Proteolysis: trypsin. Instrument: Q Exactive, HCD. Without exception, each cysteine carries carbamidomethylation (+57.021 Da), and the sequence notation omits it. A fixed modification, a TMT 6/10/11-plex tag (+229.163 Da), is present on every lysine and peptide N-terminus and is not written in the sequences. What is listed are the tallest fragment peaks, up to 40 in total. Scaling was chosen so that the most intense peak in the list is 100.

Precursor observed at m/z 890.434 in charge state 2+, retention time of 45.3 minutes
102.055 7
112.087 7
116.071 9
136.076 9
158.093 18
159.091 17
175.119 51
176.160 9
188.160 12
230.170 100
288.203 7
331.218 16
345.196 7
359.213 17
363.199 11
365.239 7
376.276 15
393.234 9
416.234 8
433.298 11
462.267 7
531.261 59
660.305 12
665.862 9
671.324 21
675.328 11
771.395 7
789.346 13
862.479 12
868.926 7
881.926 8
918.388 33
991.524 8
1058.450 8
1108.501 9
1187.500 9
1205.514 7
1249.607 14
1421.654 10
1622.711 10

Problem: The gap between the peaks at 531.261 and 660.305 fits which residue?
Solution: Observed 129.044, residue mass 129.043, matched to glutamate (E).

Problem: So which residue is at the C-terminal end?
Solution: Arginine (R)

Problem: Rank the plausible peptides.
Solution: Q[+0.9840]GDEEEWTIVSTR
Estimated confidence: secure

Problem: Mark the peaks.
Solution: {"175.119": "y1", "363.199": "y3", "462.267": "y4", "862.479": "y7", "991.524": "y8", "1249.607": "y10", "1421.654": "y12", "359.213": "b1", "416.234": "b2", "531.261": "b3", "660.305": "b4", "789.346": "b5", "918.388": "b6", "1205.514": "b8", "158.093": "y1-NH3", "1187.500": "b8-H2O", "331.218": "a1", "881.926": "precursor-NH3 2+", "102.055": "imm. E", "112.087": "imm. R-NH3", "159.091": "imm. W", "230.170": "intact tag"}

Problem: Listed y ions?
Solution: y1, y3, y4, y7, y8, y10 and y12.

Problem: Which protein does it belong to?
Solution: Titin (Ttn, A2ASS6), residues 28996 to 29008.